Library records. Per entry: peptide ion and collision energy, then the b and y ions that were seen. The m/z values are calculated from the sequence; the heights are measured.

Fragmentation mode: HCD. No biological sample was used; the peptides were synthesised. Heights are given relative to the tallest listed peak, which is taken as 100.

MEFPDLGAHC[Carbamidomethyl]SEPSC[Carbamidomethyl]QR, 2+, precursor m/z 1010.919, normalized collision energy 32
175.119 (15) y1
261.090 (57) b2
408.159 (12) b3
580.732 (15) y9 2+
644.761 (6) y11 2+
647.293 (70) y5
701.304 (37) y12 2+
733.323 (8) b6
776.336 (8) y6
807.343 (100) y14 2+
861.381 (7) b8
863.368 (28) y7
880.878 (39) y15 2+
998.440 (10) b9
1023.398 (55) y8
1160.457 (47) y9
1231.494 (18) y10
1288.516 (48) y11
1374.545 (11) b12
1401.600 (7) y12
1613.679 (16) y14

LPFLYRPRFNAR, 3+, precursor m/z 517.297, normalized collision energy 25
175.119 (15) y1
211.144 (19) b2
358.213 (10) b3
380.714 (16) y6 2+
507.267 (9) y4
522.311 (7) b8 2+
540.297 (20) y8 2+
596.839 (20) y9 2+
670.373 (100) y10 2+
688.385 (15) b11 2+
718.899 (71) y11 2+
790.461 (4) b6

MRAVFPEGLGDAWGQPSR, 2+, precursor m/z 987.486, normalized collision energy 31
175.119 (26) y1
288.149 (10) b2
359.204 (19) y3
458.254 (11) b4
544.284 (7) y5
605.323 (17) b5
685.328 (6) y13 2+
730.363 (9) y6
758.863 (4) y14 2+
801.400 (100) y7
831.418 (20) b7
900.430 (4) b17 2+
916.427 (5) y8
921.966 (6) y17 2+
1143.554 (23) y11
1173.572 (73) b11
1244.609 (8) b12
1272.597 (6) y12
1369.650 (49) y13
1430.688 (4) b13
1487.710 (6) b14
1516.718 (14) y14
1615.769 (24) b15
1615.786 (24) y15
1686.823 (13) y16

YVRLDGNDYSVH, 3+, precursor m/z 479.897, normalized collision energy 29
156.077 (100) y1
171.592 (1) y3 2+
210.124 (2) b3 2+
253.124 (4) y4 2+
255.145 (16) y2
263.139 (7) b2
266.666 (1) b4 2+
310.637 (1) y5 2+
324.179 (5) b5 2+
342.177 (43) y3
352.690 (1) b6 2+
367.659 (1) y6 2+
409.711 (3) b7 2+
419.240 (7) b3
467.225 (5) b8 2+
505.241 (26) y4
532.324 (3) b4
588.276 (18) y10 2+
620.267 (20) y5
637.810 (14) y11 2+
647.351 (12) b5
704.373 (18) b6
734.310 (1) y6
791.332 (2) y7
818.416 (8) b7
906.359 (1) y8
933.442 (10) b8
1183.538 (1) b10

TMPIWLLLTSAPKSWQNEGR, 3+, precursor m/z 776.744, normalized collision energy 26
175.119 (2) y1
232.140 (3) y2
233.095 (37) b2
330.148 (2) b3
443.232 (4) b4
551.275 (10) y9 2+
586.794 (8) y10 2+
629.312 (4) b5
630.310 (11) y11 2+
680.834 (24) y12 2+
737.376 (36) y13 2+
742.396 (3) b6
793.918 (39) y14 2+
850.460 (35) y15 2+
855.480 (2) b7
943.500 (88) y16 2+
1000.042 (13) y17 2+
1048.568 (100) y18 2+
1101.544 (6) y9
1259.613 (2) y11
1360.660 (2) y12

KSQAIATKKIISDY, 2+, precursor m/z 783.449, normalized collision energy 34
182.081 (71) y1
216.134 (34) b2
297.108 (65) y2
344.193 (27) b3
384.140 (36) y3
415.230 (55) b4
478.798 (64) b9 2+
497.224 (14) y4
528.314 (61) b5
535.340 (100) b10 2+
576.337 (9) y10 2+
591.882 (81) b11 2+
599.351 (37) b6
610.308 (4) y5
611.856 (5) y11 2+
635.398 (26) b12 2+
675.885 (9) y12 2+
692.912 (36) b13 2+
700.399 (31) b7
719.401 (20) y13 2+
738.403 (36) y6
828.494 (67) b8
866.498 (18) y7
956.589 (35) b9
967.546 (31) y8
1038.583 (49) y9
1069.673 (36) b10
1151.667 (21) y10
1182.757 (17) b11
1222.704 (16) y11
1437.795 (12) y13

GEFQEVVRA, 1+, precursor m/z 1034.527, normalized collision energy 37
187.071 (63) b2
246.156 (55) y2
334.140 (80) b3
345.224 (27) y3
444.293 (51) y4
462.198 (66) b4
591.241 (100) b5
690.309 (41) b6
848.462 (61) y7
945.479 (31) b8

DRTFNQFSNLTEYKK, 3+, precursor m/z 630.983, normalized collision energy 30
147.113 (29) y1
272.135 (5) b2
275.208 (17) y2
317.651 (30) b5 2+
381.680 (33) b6 2+
391.226 (5) y6 2+
438.271 (19) y3
448.248 (6) y7 2+
455.214 (16) b7 2+
491.764 (13) y8 2+
498.730 (10) b8 2+
520.251 (33) b4
565.298 (19) y9 2+
567.314 (14) y4
612.294 (14) b10 2+
634.294 (68) b5
668.361 (66) y5
762.353 (100) b6
781.445 (29) y6
895.488 (37) y7
909.421 (21) b7
982.520 (70) y8
996.453 (9) b8
1110.496 (16) b9
1129.589 (23) y9

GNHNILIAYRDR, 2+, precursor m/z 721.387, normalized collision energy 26
175.119 (92) y1
309.131 (10) b3
423.173 (11) b4
536.258 (20) b5
635.854 (35) y10 2+
649.342 (11) b6
680.347 (30) y5
793.432 (9) y6
906.516 (8) y7
1133.643 (9) y9
1267.654 (100) b11

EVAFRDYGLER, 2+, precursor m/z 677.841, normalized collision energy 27
175.119 (58) y1
229.118 (11) b2
300.155 (6) b3
304.162 (4) y2
447.224 (1) b4
454.733 (2) y7 2+
474.267 (7) y4
528.267 (5) y8 2+
563.786 (7) y9 2+
590.785 (2) b10 2+
603.325 (6) b5
613.320 (78) y10 2+
637.330 (100) y5
718.352 (84) b6
752.357 (14) y6
881.415 (2) b7
938.437 (3) b8
1051.521 (8) b9
1180.563 (34) b10

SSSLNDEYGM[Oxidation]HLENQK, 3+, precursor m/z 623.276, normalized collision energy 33
147.113 (100) y1
175.071 (42) b2
262.103 (15) b3
275.171 (13) y2
389.214 (16) y3
486.732 (15) y8 2+
518.257 (17) y4
568.264 (22) y9 2+
631.341 (21) y5
632.785 (17) y10 2+
690.298 (42) y11 2+
747.320 (79) y12 2+
768.400 (20) y6
803.862 (25) y13 2+
847.378 (17) y14 2+
915.435 (6) y7
972.457 (27) y8
1135.520 (10) y9